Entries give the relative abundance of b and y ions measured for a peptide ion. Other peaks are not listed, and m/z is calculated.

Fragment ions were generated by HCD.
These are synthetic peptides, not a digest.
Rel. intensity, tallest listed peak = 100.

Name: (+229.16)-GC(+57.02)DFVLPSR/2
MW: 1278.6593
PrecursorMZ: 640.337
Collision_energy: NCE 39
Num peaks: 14
175.1190 54 y1
262.1510 3 y2
287.1917 9 b1
359.2037 35 y3
447.2223 8 b2
472.2878 14 y4
562.2493 100 b3
571.3562 8 y5
709.3177 64 b4
718.4246 61 y6
808.3861 63 b5
833.4516 6 y7
921.4702 31 b6
993.4822 3 y8

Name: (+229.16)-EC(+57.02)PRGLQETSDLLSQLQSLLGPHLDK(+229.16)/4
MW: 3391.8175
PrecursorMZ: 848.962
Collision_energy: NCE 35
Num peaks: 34
359.2128 5 b1
371.2265 30 y4++
376.2757 69 y1
386.7023 5 b4++
419.7528 36 y5++
448.2636 49 y6++
491.3027 44 y2
504.8056 24 y7++
519.2435 4 b2
561.3477 14 y8++
600.3057 10 b8++
604.3867 49 y3
604.8636 9 y9++
694.3455 4 b10++
725.4350 9 y11++
741.4457 22 y4
751.8589 93 b11++
789.4643 11 y12++
808.4010 85 b12++
832.9803 21 y13++
838.4984 48 y5
864.9431 71 b13++
895.5199 100 y6
908.4590 33 b14++
972.4883 80 b15++
1008.6039 44 y7
1029.0304 30 b16++
1093.0597 29 b17++
1121.6880 11 y8
1136.5757 28 b18++
1193.1177 15 b19++
1208.7201 15 y9
1249.6598 16 b20++
1278.1705 13 b21++

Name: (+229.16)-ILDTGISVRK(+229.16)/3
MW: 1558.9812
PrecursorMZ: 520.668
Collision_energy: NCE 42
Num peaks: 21
266.6920 2 y2++
316.2263 5 y3++
343.2543 38 b1
359.7423 3 y4++
376.2757 50 y1
444.7950 6 y6++
456.3383 18 b2
495.3189 100 y7++
552.8323 9 y8++
571.3653 69 b3
592.8636 6 b9++
609.3744 30 y9++
672.4130 13 b4
718.4773 6 y4
729.4344 67 b5
842.5185 10 b6
888.5828 5 y6
929.5505 8 b7
989.6305 9 y7
1104.6575 6 y8
1217.7415 9 y9

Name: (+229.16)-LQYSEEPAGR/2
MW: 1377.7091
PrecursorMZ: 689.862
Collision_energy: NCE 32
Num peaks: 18
175.1190 23 y1
232.1404 4 y2
303.1775 2 y3
343.2543 40 b1
400.2303 100 y4
471.3128 30 b2
529.2729 32 y5
634.3762 17 b3
658.3155 5 y6
721.4082 13 b4
745.3475 17 y7
850.4508 41 b5
908.4108 24 y8
979.4934 92 b6
1036.4694 36 y9
1076.5461 2 b7
1147.5833 9 b8
1204.6047 13 b9

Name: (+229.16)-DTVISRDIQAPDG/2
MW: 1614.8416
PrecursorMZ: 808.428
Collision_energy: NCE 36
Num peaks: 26
191.0663 3 y2
288.1190 92 y3
345.1971 54 b1
359.1561 20 y4
446.2448 23 b2
451.2689 9 b6++
508.7823 73 b7++
545.3132 36 b3
565.3243 13 b8++
600.2988 2 y6
629.3536 86 b9++
658.3973 37 b4
664.8722 49 b10++
713.3986 10 b11++
745.4293 11 b5
770.9120 100 b12++
871.4268 3 y8
901.5305 2 b6
958.4589 11 y9
1016.5574 10 b7
1071.5430 12 y10
1129.6415 5 b8
1170.6113 9 y11
1257.7001 9 b9
1271.6591 29 y12
1328.7372 9 b10

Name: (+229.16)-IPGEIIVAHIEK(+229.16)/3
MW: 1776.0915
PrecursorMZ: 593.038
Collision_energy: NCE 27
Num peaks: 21
343.2543 30 b1
376.2757 17 y1
378.2343 65 y4++
413.7528 31 y5++
463.2870 19 y6++
505.3183 85 y2
519.8291 4 y7++
576.3711 8 y8++
580.3555 100 b9++
618.4024 70 y3
626.3711 14 b4
636.8975 64 b10++
701.4188 13 b11++
717.9295 49 y11++
739.4551 33 b5
755.4613 40 y4
826.4984 19 y5
852.5392 22 b6
925.5668 5 y6
951.6076 15 b7
1022.6448 30 b8

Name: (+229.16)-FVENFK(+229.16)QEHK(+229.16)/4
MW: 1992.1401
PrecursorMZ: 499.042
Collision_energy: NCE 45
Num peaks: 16
257.1710 22 y2++
376.2757 100 y1
377.2386 99 b1
476.3070 82 b2
513.3347 51 y2
564.3505 6 y5++
605.3496 70 b3
612.3631 17 b6++
637.8847 2 y6++
642.3773 12 y3
676.3923 5 b7++
694.9062 1 y7++
719.3926 51 b4
740.9136 1 b8++
770.4358 7 y4
866.4610 11 b5

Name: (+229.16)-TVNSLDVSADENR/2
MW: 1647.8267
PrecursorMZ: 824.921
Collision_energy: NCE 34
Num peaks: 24
175.1190 35 y1
289.1619 59 y2
331.2179 44 b1
418.2045 98 y3
430.2863 30 b2
533.2314 7 y4
544.3292 19 b3
604.2686 8 y5
631.3613 18 b4
691.3005 10 y6
744.4453 18 b5
790.3690 93 y7
859.4723 100 b6
905.3959 18 y8
958.5406 27 b7
1018.4800 10 y9
1045.5728 11 b8
1105.5120 15 y10
1116.6099 7 b9
1219.5549 27 y11
1231.6367 44 b10
1318.6233 25 y12
1360.6793 15 b11
1474.7223 6 b12

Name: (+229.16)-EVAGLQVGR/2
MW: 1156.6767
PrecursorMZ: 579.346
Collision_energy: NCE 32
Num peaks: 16
175.1190 45 y1
232.1404 8 y2
315.1901 1 y6++
359.2128 65 b1
458.2812 37 b2
459.2674 11 y4
529.3184 29 b3
572.3515 8 y5
586.3398 90 b4
629.3729 26 y6
699.4238 81 b5
700.4100 70 y7
799.4785 92 y8
827.4824 100 b6
926.5508 25 b7
983.5723 33 b8